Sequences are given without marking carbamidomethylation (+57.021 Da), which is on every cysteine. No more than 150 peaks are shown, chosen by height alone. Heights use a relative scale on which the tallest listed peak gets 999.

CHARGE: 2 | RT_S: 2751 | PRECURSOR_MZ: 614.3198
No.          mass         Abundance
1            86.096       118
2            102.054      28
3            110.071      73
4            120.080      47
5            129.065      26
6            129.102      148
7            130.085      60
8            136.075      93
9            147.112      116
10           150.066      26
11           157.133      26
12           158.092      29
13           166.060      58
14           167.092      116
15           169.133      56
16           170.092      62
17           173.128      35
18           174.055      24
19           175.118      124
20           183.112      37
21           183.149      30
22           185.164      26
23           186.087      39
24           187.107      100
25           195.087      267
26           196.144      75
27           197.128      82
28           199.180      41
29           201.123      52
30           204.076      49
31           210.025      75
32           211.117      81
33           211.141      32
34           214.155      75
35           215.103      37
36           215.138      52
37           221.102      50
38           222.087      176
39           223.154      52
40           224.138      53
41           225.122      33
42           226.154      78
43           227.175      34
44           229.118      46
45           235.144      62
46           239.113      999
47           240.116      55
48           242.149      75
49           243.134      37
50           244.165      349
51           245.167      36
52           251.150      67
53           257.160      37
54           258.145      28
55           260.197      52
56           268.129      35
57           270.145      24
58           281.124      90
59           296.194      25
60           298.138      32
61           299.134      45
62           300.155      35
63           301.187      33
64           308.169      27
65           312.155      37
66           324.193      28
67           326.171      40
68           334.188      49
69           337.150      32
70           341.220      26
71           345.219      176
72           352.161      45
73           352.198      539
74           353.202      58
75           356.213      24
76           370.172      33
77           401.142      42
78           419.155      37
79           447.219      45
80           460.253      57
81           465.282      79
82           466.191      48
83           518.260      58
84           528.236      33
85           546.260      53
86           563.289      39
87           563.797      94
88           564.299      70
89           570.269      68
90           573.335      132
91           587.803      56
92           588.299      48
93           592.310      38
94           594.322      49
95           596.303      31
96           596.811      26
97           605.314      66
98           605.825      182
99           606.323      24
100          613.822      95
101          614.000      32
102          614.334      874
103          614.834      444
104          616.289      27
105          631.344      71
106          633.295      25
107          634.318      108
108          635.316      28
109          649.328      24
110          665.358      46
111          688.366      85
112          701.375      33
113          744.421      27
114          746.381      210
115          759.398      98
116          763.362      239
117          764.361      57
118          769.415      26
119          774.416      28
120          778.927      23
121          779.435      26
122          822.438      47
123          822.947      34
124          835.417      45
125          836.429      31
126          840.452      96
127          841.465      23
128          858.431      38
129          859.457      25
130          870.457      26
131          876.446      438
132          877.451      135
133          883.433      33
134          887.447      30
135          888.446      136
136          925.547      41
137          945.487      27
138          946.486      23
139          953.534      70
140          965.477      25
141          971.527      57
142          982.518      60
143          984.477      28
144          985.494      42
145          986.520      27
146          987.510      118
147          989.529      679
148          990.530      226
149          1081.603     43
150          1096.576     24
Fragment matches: y(1) (147.112), y(2) (244.165), y(5) (634.318), y(6) (763.362), y(7) (876.446), y(8) (989.529), y(9)++ (563.797), b(2) (239.113), b(3) (352.198), b(4) (465.282), b(5) (594.322), b(6) (665.358), b(7) (883.433), b(8) (984.477), y(1)-H2O (129.102), y(1)-NH3 (130.085), y(2)-H2O (226.154), y(4)-NH3 (546.260), y(7)-H2O (858.431), y(8)-H2O (971.527), b(2)-H2O (221.102), b(3)-H2O (334.188), a(2) (211.117), parent-H2O++ (605.314), internal-LI-CO (199.180), internal-IE-CO (215.138), internal-HL-CO (223.154), internal-IE-H2O (225.122), internal-LI (227.175), internal-IE (243.134), internal-HL (251.150), internal-EAW(+31.99)-H2O (401.142), internal-EAW(+31.99) (419.155), imm(L/I) (86.096), imm(E) (102.054), imm(H) (110.071), b(2) iso1 (240.116), y(2) iso1 (245.167), b(3) iso1 (353.202), y(9)++ iso1 (564.299), y(5) iso1 (635.316), y(6) iso1 (764.361), y(7) iso1 (877.451), y(8) iso1 (990.530)
Possible identities:
  THLIEAW(+31.99)TPK (high)
Molecular formula: C56H86N14O17 | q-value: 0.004 | Precursor neutral mass: 1226.625 Da

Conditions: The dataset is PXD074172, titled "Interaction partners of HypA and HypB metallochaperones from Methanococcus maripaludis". Taxon: Methanococcus maripaludis. Sample conditions: material: Strep-Tactin affinity-purified protein complexes. Cleavage enzyme: trypsin. The instrument was Orbitrap Fusion Lumos.